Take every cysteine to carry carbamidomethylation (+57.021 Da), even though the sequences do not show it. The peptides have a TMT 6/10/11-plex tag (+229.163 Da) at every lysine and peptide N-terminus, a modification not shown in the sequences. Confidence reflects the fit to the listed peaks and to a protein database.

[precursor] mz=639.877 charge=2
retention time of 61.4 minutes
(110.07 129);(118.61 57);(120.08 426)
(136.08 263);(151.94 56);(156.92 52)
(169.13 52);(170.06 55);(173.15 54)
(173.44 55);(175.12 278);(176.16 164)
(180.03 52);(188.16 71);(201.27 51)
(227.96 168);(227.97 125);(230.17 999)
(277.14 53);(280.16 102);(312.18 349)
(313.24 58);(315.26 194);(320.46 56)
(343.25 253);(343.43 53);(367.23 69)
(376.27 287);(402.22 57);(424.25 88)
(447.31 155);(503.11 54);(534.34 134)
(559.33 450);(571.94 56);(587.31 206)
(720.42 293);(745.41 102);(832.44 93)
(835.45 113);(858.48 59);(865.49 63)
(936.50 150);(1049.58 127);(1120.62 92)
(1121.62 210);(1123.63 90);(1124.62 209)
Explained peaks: [(376.27, "y1 +K"), (447.31, "y2 +A"), (534.34, "y3 +S"), (720.42, "y4 +W"), (835.45, "y5 +D"), (936.50, "y6 +T"), (343.25, "b1 +I"), (559.33, "b3 +TD"), (745.41, "b4 +W"), (832.44, "b5 +S"), (315.26, "a1"), (230.17, "whole tag")]
Top hit: ITDWSAK
Reliability: 0.99
Modifications: only the fixed ones; Calculated monoisotopic mass: 1277.7385 Da; Backbone bonds with an ion: 6 of 6; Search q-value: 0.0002; From protein: LD20987p (Traf4, Q9XYR0); Position in protein: 337-343; Neutral mass: 1277.739 Da; Residues the ladder does not order: none

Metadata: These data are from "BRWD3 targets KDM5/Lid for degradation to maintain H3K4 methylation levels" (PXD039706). Species of origin: Drosophila melanogaster. Recorded for this sample: material: embryos; time: 18-24 h after egg laying; extract: anti-HA immunoprecipitation; mixed conditions: BRWD3-HA IP and Oregon-R control IP, 3 replicates each. The digesting enzyme was trypsin. MS2 spectra: HCD, acquired on Orbitrap Fusion.